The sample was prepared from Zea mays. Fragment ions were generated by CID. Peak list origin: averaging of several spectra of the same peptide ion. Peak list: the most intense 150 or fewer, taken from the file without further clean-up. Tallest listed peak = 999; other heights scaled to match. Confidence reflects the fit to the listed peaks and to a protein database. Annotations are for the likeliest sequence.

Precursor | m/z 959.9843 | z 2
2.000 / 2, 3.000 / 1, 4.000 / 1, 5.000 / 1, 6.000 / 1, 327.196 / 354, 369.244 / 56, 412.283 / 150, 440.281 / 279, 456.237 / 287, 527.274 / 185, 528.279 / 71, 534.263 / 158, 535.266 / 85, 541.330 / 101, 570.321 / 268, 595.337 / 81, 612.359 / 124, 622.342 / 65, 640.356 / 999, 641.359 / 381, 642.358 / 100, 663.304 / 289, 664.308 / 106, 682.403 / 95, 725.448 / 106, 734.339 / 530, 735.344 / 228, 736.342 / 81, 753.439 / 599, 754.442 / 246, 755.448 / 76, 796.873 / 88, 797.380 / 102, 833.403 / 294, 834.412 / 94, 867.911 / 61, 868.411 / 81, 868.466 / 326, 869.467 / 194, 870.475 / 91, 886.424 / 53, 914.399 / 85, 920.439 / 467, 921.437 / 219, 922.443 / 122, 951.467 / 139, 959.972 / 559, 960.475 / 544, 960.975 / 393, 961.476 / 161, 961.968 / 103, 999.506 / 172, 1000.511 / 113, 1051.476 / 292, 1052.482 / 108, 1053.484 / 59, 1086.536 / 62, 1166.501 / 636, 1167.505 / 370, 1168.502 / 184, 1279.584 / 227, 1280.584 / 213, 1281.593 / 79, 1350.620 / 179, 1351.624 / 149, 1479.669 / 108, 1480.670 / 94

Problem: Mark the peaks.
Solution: b4 = 327.196; int(LAAL) = 369.244; a5 = 412.283; b5 = 440.281; y4 = 534.263; y4 13C = 535.266; a7 = 612.359; b7-H2O = 622.342; b7 = 640.356; b7 13C = 641.359; b7 13C2 = 642.358; y5 = 663.304; y5 13C = 664.308; a8 = 725.448; y6 = 734.339; y6 13C = 735.344; y6 13C2 = 736.342; b8 = 753.439; b8 13C = 754.442; b8 13C2 = 755.448; y14(2+) = 796.873; y14(2+) 13C = 797.380; y7 = 833.403; y7 13C = 834.412; y16(2+) = 867.911; y16(2+) 13C = 868.411; b9 = 868.466; b9 13C = 869.467; b9 13C2 = 870.475; y8 = 920.439; y8 13C = 921.437; y8 13C2 = 922.443; precursor(2+) = 959.972; precursor(2+) 13C = 960.475; precursor(2+) 13C2 = 960.975; precursor(2+) 13C3 = 961.476; b10 = 999.506; b10 13C = 1000.511; y9 = 1051.476; y9 13C = 1052.482; y9 13C2 = 1053.484; b11 = 1086.536; y10 = 1166.501; y10 13C = 1167.505; y10 13C2 = 1168.502; y11 = 1279.584; y11 13C = 1280.584; y11 13C2 = 1281.593; y12 = 1350.620; y12 13C = 1351.624; y13 = 1479.669; y13 13C = 1480.670

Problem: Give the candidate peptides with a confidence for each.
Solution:
* ALAALEAIDMSVAEEVMR, 99%

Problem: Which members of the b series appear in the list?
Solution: b4, b5, b7, b8, b9, b10 and b11.